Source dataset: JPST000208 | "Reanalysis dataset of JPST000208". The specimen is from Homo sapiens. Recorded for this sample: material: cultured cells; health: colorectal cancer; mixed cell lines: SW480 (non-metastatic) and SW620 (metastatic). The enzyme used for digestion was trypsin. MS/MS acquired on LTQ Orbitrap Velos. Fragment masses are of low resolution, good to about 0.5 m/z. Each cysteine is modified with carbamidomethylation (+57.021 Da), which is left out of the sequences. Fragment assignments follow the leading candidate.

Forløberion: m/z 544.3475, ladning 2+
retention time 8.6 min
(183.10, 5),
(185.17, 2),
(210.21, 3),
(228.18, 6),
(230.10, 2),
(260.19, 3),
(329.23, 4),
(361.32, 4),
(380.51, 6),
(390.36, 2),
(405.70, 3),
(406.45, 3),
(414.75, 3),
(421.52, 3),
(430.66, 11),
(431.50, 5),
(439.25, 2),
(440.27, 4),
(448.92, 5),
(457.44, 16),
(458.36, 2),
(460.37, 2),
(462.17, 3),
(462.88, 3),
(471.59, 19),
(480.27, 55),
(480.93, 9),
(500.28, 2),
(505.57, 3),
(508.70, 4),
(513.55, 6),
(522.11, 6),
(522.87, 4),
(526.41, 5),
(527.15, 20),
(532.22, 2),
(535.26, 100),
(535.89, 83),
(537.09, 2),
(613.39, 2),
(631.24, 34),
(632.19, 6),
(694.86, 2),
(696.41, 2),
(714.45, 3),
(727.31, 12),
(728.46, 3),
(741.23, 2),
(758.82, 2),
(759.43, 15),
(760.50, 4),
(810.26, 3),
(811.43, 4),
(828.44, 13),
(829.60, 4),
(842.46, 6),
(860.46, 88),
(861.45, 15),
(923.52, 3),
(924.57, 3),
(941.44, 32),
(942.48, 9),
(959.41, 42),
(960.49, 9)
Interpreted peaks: 260.19 [y2 +IK]; 361.32 [y3 +T]; 460.37 [y4 +V]; 631.24 [y6 +GN]; 759.43 [y7 +K]; 860.46 [y8 +T]; 430.66 [y8++]; 959.41 [y9 +V]; 480.27 [y9++]; 228.18 [b2 +KV]; 329.23 [b3 +T]; 457.44 [b4 +K]; 727.31 [b7 +GNV]; 828.44 [b8 +T]; 941.44 [b9 +I]; 613.39 [y6-H2O]; 842.46 [y8-H2O]; 210.21 [b2-H2O]; 439.25 [b4-H2O]; 440.27 [b4-NH3]; 811.43 [b8-NH3]; 923.52 [b9-H2O]; 471.59 [b9++ or y9-H2O++]; 535.26 [precursor-H2O++]; 458.36 [b4 isotope]; 632.19 [y6 isotope]; 728.46 [b7 isotope]; 760.50 [y7 isotope]; 829.60 [b8 isotope]; 861.45 [y8 isotope]; 942.48 [b9 isotope]; 960.49 [y9 isotope]
Proposed sequence: KVTKGNVTIK (prob. 99%)
Modified residues: none; Molecular formula: C48H90N14O14; Calculated monoisotopic mass: 1086.6761 Da; Precursor mass error: +4.0 ppm; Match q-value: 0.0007; Source protein: ADP-ribosylation factor-like protein 8B (ARL8B, Q9NVJ2); Location: 59-68; Neutral mass: 1086.680 Da; Order not fixed by the main ion series: G5-N6